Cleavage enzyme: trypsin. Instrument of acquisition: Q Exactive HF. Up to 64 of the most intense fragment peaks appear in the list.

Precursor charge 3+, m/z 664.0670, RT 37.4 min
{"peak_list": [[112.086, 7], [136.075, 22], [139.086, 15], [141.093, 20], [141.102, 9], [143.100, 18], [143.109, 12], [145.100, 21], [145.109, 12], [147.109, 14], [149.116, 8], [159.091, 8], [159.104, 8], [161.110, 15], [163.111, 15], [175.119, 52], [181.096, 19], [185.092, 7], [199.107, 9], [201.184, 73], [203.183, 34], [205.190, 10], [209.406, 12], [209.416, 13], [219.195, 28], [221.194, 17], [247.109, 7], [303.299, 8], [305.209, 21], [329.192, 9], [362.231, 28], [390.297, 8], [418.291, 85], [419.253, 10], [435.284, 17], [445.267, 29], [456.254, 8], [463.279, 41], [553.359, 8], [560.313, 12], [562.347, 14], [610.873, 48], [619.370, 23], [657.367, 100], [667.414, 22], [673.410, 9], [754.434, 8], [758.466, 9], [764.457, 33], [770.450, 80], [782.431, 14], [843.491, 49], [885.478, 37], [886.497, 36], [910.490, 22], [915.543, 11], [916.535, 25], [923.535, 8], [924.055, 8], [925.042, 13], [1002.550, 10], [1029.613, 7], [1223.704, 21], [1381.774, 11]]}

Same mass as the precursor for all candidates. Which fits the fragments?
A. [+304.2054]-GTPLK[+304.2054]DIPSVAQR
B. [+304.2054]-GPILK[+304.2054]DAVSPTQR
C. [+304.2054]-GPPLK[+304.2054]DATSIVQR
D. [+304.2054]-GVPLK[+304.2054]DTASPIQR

Answer: A, [+304.2054]-GTPLK[+304.2054]DIPSVAQR. b and y ions with a match: 13 for A, 2 for B, 2 for C and 2 for D.

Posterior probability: 0.99
Explained peaks:
657.37  y6
770.45  y7
175.12  y1
610.87  b6(2+)
463.28  b2
885.48  y8
764.46  y11(2+)
445.27  b2-H2O
362.23  b1
667.41  b7(2+)
305.21  cleaved tag
435.28  a2
560.31  y5
758.47  PLK[+304.2054]D internal
673.41  b4
329.19  y6(2+)
553.36  b5(2+)
456.25  y4-NH3
112.09  R-NH3 immonium